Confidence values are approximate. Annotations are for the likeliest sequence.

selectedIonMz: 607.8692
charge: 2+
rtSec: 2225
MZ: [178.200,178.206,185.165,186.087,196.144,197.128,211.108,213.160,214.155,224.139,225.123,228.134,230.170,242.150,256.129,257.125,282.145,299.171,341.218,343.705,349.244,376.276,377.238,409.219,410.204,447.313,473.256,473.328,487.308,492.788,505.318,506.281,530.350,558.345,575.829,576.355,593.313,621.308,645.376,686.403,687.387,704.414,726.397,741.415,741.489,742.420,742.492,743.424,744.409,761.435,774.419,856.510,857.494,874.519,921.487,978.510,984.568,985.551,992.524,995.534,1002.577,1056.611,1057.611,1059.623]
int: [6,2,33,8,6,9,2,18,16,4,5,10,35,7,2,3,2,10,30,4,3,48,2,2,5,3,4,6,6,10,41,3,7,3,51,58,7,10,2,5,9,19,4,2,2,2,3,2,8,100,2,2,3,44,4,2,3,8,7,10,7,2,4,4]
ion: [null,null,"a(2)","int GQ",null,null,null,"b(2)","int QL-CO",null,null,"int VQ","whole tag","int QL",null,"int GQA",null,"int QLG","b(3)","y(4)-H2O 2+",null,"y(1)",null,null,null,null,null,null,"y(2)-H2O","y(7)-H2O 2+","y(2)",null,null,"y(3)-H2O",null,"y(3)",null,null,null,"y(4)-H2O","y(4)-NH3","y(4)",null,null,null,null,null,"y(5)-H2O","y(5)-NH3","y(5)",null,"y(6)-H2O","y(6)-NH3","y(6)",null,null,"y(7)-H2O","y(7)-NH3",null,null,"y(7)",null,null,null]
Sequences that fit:
* LVQLGQAEK[+229.1629] (firm, 99%)
PTMs: a TMT 6/10/11-plex tag on K9
Molecular formula: C51[13C]4H96N13[15N]O16
Monoisotopic mass: 1213.7233 Da
Mass error: +0.4 ppm
Cleavages seen: 7 of 8
Order not fixed by the main ion series: L1-V2

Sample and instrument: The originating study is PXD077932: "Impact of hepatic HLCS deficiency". Species of origin: Mus musculus. Experimental condition: run type: fraction series; material: liver; genotype: Hlcs floxed; time: 24 h fasted; tmt mix: eGFP-injected control and iCre-injected Hlcs liver knockout; fraction: 13. Protein cleavage by trypsin. MS instrument: Orbitrap Fusion Lumos | fragmentation: HCD.